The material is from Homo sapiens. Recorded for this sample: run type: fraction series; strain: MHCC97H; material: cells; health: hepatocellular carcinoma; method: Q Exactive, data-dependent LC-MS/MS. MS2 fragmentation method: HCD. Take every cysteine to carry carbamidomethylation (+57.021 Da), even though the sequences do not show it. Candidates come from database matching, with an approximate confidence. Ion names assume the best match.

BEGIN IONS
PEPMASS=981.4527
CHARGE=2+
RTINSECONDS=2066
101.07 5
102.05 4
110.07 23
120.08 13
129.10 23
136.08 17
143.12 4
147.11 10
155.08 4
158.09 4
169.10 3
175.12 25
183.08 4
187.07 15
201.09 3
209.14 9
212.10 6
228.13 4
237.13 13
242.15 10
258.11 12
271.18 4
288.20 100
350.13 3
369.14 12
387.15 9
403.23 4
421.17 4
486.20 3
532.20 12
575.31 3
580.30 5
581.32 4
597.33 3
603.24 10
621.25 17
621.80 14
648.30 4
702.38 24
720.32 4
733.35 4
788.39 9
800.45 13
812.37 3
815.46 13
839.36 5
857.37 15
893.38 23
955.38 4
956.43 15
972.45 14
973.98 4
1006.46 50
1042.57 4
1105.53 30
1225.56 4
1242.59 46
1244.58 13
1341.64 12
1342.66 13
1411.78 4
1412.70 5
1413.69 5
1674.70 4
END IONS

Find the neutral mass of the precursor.
Neutral mass: 1960.891 Da; formula: (m/z − 1.00728) × 2.

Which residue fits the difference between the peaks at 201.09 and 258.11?
That is a gap of 57.02, so it matches glycine (G) (residue mass 57.02).

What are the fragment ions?
m/z 175.12: y1
m/z 288.20: y2
m/z 403.23: y3
m/z 733.35: y6
m/z 893.38: y7
m/z 1006.46: y8
m/z 1105.53: y9
m/z 1242.59: y10
m/z 621.80: y10++
m/z 1341.64: y11
m/z 1412.70: y12
m/z 788.39: y13++
m/z 201.09: b2
m/z 258.11: b3
m/z 387.15: b4
m/z 621.25: b6
m/z 720.32: b7
m/z 857.37: b8
m/z 1674.70: b15
m/z 158.09: y1-NH3
m/z 271.18: y2-NH3
m/z 1225.56: y10-NH3
m/z 183.08: b2-H2O
m/z 369.14: b4-H2O
m/z 532.20: b5-H2O
m/z 603.24: b6-H2O
m/z 839.36: b8-H2O
m/z 102.05: a1
m/z 972.45: precursor-H2O++
m/z 187.07: internal GE
m/z 209.14: internal VH-CO
m/z 237.13: internal VH
m/z 350.13: internal GEY
m/z 421.17: internal AGEY
m/z 110.07: H immonium
m/z 136.08: Y immonium

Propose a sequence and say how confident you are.
  EAGEYAVHVLCNSEDIR | 99%

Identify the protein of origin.
Filamin-A (FLNA, P21333), residues 639 to 655.

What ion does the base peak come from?
m/z 288.20 represents y2, namely the last 2 residues (IR), charge 1+.

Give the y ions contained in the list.
y1, y2, y3, y6, y7, y8, y9, y10, y11, y12 and y13.